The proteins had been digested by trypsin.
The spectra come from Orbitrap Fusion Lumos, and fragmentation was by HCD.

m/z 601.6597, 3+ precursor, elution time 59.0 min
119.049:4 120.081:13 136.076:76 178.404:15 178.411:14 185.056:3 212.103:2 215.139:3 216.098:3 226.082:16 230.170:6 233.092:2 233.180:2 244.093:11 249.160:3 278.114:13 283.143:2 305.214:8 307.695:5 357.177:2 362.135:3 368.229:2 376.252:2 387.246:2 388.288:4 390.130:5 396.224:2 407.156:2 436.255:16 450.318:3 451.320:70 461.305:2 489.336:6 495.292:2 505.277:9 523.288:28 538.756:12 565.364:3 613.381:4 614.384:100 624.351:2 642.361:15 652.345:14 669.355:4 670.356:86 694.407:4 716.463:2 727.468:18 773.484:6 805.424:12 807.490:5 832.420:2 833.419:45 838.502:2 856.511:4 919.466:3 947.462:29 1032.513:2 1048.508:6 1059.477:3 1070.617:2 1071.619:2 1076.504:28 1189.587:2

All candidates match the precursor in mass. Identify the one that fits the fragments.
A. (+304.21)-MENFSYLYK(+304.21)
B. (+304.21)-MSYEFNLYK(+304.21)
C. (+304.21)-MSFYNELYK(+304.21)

(+304.21)-MSFYNELYK(+304.21), listed as C.

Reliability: 99%
Annotation: {"Imm-F": 120.081, "Imm-Y": 136.076, "int(NE-28)": 216.098, "int(NE-18)": 226.082, "int(NE)": 244.093, "int(YN)": 278.114, "intact tag": 305.214, "y2^2+": 307.695, "int(NEL)": 357.177, "int(YNE)": 407.156, "b1": 436.255, "y1": 451.320, "a2": 495.292, "b2-18": 505.277, "b2": 523.288, "y2": 614.384, "a3": 642.361, "b3-18": 652.345, "b3": 670.356, "y3": 727.468, "a4": 805.424, "b4": 833.419, "y4-18": 838.502, "y4": 856.511, "a5": 919.466, "b5": 947.462, "a6": 1048.508, "b6-17": 1059.477, "b6": 1076.504, "b7": 1189.587}